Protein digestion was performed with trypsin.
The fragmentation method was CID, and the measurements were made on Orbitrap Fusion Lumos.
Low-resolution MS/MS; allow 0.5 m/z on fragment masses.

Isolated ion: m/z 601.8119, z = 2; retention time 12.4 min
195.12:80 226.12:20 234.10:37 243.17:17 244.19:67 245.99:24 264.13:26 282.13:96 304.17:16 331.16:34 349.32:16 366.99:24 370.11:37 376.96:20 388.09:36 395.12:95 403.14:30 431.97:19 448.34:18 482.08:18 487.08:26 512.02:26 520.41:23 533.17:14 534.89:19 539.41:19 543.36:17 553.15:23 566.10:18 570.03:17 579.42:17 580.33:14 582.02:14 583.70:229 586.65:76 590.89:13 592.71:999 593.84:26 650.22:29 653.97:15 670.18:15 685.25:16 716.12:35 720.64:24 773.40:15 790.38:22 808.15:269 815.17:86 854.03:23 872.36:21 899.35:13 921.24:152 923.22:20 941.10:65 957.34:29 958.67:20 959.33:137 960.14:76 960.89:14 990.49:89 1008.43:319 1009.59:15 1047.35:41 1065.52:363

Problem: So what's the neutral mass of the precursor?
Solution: The value is 1201.609 Da, the product of (m/z − 1.00728) and 2.

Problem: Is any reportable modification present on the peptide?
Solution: No reportable modification.

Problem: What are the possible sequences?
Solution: HGTVSAYVGSPK, 99%

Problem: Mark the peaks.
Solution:
y2: 244.19
y3: 331.16
y4: 388.09
y5: 487.08
y6: 650.22
y8: 808.15
y10: 1008.43
y11: 1065.52
b2: 195.12
b4: 395.12
b6: 553.15
b7: 716.12
b8: 815.17
b9: 872.36
b10: 959.33
y2-18: 226.12
y4-18: 370.11
y8-18: 790.38
y10-18: 990.49
y11-18: 1047.35
a4: 366.99
parent-18^2: 592.71
b10 iso1: 960.14
y10 iso1: 1009.59